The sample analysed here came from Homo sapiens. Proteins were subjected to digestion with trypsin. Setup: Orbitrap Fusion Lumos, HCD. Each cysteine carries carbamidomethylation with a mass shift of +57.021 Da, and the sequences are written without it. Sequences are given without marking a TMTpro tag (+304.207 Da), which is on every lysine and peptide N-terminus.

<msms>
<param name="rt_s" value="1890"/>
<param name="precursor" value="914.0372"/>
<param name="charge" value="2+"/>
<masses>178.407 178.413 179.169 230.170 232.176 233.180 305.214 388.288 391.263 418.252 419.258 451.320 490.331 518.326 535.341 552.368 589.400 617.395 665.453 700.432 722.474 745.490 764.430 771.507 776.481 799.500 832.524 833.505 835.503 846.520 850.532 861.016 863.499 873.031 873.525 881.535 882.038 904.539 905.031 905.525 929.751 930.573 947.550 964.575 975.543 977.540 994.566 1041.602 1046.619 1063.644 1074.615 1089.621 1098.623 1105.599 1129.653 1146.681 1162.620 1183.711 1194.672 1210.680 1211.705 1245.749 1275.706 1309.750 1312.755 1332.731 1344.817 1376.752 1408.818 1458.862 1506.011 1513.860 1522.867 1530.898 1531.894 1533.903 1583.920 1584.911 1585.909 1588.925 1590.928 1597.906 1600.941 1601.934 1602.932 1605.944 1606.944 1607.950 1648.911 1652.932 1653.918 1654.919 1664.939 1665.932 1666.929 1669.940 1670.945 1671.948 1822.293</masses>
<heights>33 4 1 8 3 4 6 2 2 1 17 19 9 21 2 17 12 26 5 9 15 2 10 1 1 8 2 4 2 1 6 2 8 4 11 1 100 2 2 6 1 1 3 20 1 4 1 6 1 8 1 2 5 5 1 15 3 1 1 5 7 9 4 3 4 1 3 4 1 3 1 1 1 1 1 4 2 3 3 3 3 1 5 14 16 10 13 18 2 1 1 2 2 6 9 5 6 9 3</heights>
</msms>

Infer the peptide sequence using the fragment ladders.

Precursor m/z = 914.0372, charge = 2+, neutral mass = 1826.060 Da.

From the C-terminus, the y series, with water plus one proton (19.018) as its origin:
y1 451.320: +432.302 = K(+304.21)
y2 552.368: +101.048 = T
y3 665.453: +113.085 = L/I
y4 722.474: +57.021 = G
y5 850.532: +128.058 = Q
y6 964.575: +114.043 = N
y7 1063.644: +99.069 = V
y8 1210.680: +147.036 = M(+15.99)
y9 1309.750: +99.070 = V
y10 1408.818: +99.068 = V
The whole peptide (MH+) lies 418.25 above the last y ion, matching N with the terminal +304.21

The b series is read from the N-terminus and starts from a proton (1.007):
b1 419.258: +418.251 = N with the terminal +304.21
b2 518.326: +99.068 = V
b3 617.395: +99.069 = V
b4 764.430: +147.035 = M(+15.99)
b5 863.499: +99.069 = V
b6 977.540: +114.041 = N
b7 1105.599: +128.059 = Q
b8 1162.620: +57.021 = G
b9 1275.706: +113.086 = L/I
b10 1376.752: +101.046 = T
Taking water and the last b ion from MH+ leaves 432.30 = K(+304.21)

Record: peptide NVVM(ox)VNQGLTK, matched; mass 1826.058 Da, calculated. Note that the steps do not separate L from I.

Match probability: 99%
Labelled peaks: [(305.21, "cleaved tag"), (391.26, "a1"), (419.26, "b1"), (451.32, "y1"), (490.33, "a2"), (518.33, "b2"), (535.34, "y2-NH3"), (552.37, "y2"), (589.40, "a3"), (617.40, "b3"), (665.45, "y3"), (700.43, "b4-CH4SO"), (722.47, "y4"), (764.43, "b4"), (799.50, "b5-CH4SO"), (832.52, "y5-H2O"), (833.51, "y5-NH3"), (835.50, "a5"), (850.53, "y5"), (863.50, "b5"), (882.04, "precursor-CH4SO 2+"), (905.03, "precursor-H2O 2+"), (905.53, "precursor-NH3 2+"), (947.55, "y6-NH3"), (964.58, "y6"), (977.54, "b6"), (1041.60, "b7-CH4SO"), (1046.62, "y7-NH3"), (1063.64, "y7"), (1098.62, "b8-CH4SO"), (1105.60, "b7"), (1146.68, "y8-CH4SO"), (1162.62, "b8"), (1210.68, "y8"), (1211.71, "b9-CH4SO"), (1245.75, "y9-CH4SO"), (1275.71, "b9"), (1309.75, "y9"), (1312.76, "b10-CH4SO"), (1344.82, "y10-CH4SO"), (1376.75, "b10"), (1408.82, "y10")]